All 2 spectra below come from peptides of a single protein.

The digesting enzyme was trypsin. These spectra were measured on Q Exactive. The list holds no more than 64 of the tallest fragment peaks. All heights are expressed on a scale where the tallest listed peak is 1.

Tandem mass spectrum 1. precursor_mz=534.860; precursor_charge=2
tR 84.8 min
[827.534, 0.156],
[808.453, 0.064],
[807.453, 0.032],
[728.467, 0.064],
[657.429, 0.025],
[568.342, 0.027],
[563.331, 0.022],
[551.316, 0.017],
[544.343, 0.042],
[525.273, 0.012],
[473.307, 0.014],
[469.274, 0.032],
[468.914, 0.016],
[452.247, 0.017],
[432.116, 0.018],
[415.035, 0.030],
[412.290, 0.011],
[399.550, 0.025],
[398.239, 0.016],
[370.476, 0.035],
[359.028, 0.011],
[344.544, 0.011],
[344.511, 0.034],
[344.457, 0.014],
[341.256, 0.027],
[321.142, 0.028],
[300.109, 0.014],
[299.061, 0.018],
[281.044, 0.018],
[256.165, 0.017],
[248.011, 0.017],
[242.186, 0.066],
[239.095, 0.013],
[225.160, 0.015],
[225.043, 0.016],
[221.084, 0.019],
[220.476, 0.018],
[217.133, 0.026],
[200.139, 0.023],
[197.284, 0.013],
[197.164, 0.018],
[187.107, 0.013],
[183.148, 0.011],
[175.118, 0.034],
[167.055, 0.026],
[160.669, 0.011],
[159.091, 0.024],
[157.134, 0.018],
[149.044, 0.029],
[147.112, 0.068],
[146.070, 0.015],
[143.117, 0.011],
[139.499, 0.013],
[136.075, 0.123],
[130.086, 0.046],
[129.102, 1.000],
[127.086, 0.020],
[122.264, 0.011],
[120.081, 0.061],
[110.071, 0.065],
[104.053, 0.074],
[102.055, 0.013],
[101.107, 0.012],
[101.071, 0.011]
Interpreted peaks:
mz,ion
129.102,y_1-H2O
827.534,y_8
147.112,y_1
242.186,b_2
728.467,y_7
130.086,y_1-NH3
544.343,y_5
341.256,b_3
657.429,y_6
225.160,b_2-NH3
473.307,y_4
101.107,imm(K)
412.290,b_4
Peptide call: LKVAIANVLK
Probability: 99%

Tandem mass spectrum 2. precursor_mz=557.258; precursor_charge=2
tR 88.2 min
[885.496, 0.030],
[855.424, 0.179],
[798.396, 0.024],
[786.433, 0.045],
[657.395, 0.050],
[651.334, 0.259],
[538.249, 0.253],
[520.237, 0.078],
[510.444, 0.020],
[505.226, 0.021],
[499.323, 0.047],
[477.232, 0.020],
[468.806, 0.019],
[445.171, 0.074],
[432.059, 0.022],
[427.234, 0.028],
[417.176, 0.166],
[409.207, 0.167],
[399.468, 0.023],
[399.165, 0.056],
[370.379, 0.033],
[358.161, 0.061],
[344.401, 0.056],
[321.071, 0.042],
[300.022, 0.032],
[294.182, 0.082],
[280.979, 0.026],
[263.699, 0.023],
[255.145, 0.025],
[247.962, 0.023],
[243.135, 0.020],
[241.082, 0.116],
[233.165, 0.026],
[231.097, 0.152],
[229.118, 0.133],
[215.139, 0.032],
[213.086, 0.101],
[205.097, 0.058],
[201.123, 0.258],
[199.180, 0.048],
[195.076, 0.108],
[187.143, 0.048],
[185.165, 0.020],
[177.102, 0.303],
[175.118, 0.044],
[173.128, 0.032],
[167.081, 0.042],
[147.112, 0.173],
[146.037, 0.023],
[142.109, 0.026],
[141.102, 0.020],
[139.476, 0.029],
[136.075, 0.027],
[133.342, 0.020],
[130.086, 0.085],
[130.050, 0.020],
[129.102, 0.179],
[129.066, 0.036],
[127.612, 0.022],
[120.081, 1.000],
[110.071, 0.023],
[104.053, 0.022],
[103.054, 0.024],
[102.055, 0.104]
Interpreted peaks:
mz,ion
120.081,imm(F)
177.102,internal GF-CO
651.334,y_5
538.249,y_4
129.102,y_1-H2O
855.424,y_7
147.112,y_1
409.207,y_3
231.097,a_2
241.082,b_2-H2O
102.055,a_1
130.086,y_1-NH3
294.182,y_2
520.237,y_4-H2O
445.171,b_4-H2O
358.161,internal IED
205.097,internal GF
215.139,internal IE-CO
798.396,y_6
505.226,internal FIED
243.135,internal IE
Peptide call: EEGFIEDFK
Probability: 99%

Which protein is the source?
Small ribosomal subunit protein uS8 (rpsH, P0A7W9, Escherichia coli).

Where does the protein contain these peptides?
LKVAIANVLK (32-41), EEGFIEDFK (42-50).

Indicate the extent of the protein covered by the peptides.
15%, that is 19 of 130 residues.